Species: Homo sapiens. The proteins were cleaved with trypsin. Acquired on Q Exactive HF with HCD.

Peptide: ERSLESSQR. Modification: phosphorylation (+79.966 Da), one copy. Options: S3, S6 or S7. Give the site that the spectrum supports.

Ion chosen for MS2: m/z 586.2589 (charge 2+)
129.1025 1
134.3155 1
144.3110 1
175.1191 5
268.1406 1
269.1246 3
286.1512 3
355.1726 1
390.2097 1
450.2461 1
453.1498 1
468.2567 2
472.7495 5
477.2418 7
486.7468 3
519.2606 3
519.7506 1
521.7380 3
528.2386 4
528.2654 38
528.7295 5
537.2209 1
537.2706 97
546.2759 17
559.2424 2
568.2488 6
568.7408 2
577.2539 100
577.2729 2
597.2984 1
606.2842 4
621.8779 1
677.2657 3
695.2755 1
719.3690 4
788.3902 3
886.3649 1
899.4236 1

Agreement with y4 at 477.2418, y5 at 606.2842 and y6 at 719.3690 is found for S3 but not for S6. Looking at y4 at 477.2418, y5 at 606.2842 and y6 at 719.3690, the match is with S3, not with S7. The modification is on S3: ERS[Phospho]LESSQR.

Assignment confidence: 99%
Peak labels: y1 = 175.1191 | b2-H2O = 268.1406 | b2-NH3 = 269.1246 | b2 = 286.1512 | b3-H3PO4 = 355.1726 | y3 = 390.2097 | b3 = 453.1498 | b4-H3PO4 = 468.2567 | y8-H3PO4++ = 472.7495 | y4 = 477.2418 | y8++ = 521.7380 | p-H3PO4++ = 537.2706 | p-H2O++ = 577.2539 | b5-H3PO4 = 597.2984 | y5 = 606.2842 | b5-H2O = 677.2657 | b5 = 695.2755 | y6 = 719.3690 | y7-H3PO4 = 788.3902 | y7 = 886.3649 | b8-H3PO4 = 899.4236